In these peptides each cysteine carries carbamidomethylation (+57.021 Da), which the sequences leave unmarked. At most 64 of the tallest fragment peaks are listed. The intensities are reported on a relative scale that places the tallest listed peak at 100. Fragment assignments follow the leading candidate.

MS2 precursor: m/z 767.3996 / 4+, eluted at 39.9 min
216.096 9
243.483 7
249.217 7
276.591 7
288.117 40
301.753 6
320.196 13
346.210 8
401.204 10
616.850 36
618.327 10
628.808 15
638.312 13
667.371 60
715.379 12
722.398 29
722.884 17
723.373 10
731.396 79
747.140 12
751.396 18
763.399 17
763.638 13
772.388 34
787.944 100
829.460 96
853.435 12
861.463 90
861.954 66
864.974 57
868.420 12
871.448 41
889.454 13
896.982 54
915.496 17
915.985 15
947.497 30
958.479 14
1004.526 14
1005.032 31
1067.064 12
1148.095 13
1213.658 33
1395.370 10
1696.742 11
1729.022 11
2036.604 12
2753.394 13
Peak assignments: 616.850 = y10++; 667.371 = y11++; 731.396 = y12++; 787.944 = y13++; 861.463 = y14++; 896.982 = y15++; 947.497 = y16++; 1004.526 = y17++; 1148.095 = y20++; 889.454 = y23+++; 288.117 = b3; 401.204 = b4; 772.388 = b7; 871.448 = b8; 958.479 = b9; 722.398 = y12-H2O++; 722.884 = y12-NH3++; 829.460 = y14-CH4SO++; 864.974 = y15-CH4SO++; 853.435 = b8-H2O; 628.808 = b12-H2O++; 751.396 = precursor-CH4SO++++; 216.096 = int(TN); 1005.032 = y17++ M+1
Ranked matches:
  SAELNKEVSTNTAM(+15.99)IQTSKTEITELRR [almost certain, 99%]
PTMs: oxidation on M14
Formula: C126H220N38O48S
Precursor error: +1.0 ppm
Bonds covered: 13 of 26
Protein's organism: Homo sapiens

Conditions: The material is from Homo sapiens. Sample details: material: urine; method: MStern blot, Q Exactive, 75 min gradient, DDA. Digest: trypsin. The experiment used HCD for fragmentation.